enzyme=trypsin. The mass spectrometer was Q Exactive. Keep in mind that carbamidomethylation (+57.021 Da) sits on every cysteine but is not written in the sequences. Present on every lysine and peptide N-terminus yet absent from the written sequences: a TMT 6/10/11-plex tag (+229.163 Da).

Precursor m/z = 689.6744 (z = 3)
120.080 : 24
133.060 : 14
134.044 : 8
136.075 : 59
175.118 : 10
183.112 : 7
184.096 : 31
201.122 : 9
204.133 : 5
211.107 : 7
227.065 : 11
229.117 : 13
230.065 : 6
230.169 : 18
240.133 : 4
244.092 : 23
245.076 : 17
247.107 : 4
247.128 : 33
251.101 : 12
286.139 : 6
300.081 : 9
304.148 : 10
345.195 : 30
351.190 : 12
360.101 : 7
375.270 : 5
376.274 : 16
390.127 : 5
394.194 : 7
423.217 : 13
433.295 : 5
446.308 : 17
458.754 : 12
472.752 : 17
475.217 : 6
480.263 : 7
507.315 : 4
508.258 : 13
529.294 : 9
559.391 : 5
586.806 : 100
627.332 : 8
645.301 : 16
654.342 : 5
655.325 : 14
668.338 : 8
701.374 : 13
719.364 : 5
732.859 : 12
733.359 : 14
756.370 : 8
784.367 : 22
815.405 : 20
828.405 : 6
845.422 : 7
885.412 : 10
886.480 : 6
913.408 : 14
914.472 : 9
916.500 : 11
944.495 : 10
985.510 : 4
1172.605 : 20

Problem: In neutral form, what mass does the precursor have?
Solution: The m/z less the proton mass (1.00728), all multiplied by 3, is 2066.001 Da.

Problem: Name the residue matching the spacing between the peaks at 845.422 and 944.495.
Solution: Taking the difference yields 99.073, in agreement with valine (V), residue mass 99.068.

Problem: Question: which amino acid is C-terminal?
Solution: Aspartate [D].

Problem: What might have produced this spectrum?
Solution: RAEDGSVIDYELIDQD (confident, 99%)

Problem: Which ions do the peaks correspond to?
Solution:
- 134.044: y1
- 136.075: imm. Y
- 230.169: cleaved tag
- 244.092: y2-H2O
- 245.076: y2-NH3
- 351.190: b4^2+
- 360.101: y3-NH3
- 423.217: b6^2+
- 472.752: b7^2+
- 529.294: b8^2+
- 586.806: b9^2+
- 668.338: b10^2+
- 701.374: b4
- 732.859: b11^2+
- 733.359: b11^2+ 13C
- 828.405: b6-NH3
- 845.422: b6
- 916.500: a7
- 944.495: b7
- 1172.605: b9

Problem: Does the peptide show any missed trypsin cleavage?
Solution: 1 found, after R1.

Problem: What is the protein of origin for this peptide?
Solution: Annexin A2 (ANXA2, P07355), residues 179 to 194 (not unique: other genes encoding it, 1).

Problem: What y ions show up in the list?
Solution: y1.

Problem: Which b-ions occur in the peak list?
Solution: b4, b6, b7, b8, b9, b10 and b11.